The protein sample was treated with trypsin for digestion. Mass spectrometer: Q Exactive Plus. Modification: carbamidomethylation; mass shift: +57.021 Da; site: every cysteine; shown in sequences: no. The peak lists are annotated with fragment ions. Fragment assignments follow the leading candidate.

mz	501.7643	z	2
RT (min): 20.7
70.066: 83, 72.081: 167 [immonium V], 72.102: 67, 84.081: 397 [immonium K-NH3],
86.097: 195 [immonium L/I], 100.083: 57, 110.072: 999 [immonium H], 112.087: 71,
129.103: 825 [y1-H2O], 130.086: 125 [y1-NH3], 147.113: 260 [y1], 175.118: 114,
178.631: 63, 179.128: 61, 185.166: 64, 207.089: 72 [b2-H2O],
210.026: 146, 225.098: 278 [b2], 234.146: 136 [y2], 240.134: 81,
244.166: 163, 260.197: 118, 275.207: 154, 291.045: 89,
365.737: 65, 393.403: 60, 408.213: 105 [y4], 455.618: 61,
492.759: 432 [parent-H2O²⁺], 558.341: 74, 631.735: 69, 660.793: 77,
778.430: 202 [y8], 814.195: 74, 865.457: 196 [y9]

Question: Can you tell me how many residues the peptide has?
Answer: Number of residues: 10.

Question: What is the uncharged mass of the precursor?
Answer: (m/z − 1.00728) × 2 = 1001.514 Da.

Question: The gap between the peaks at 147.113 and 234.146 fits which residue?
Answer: Measured gap 87.033 versus residue mass 87.032: a match to serine (S).

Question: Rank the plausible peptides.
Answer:
1) HSSVIASSSK (confidence 99%)

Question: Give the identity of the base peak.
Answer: The identity of the m/z 110.072 peak is immonium H: the immonium ion of histidine.

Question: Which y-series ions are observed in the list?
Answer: y1, y2, y4, y8 and y9.

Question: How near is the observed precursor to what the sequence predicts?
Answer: The theoretical value, m/z 501.7644, yields a relative error of -0.1 ppm.

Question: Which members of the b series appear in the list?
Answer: b2.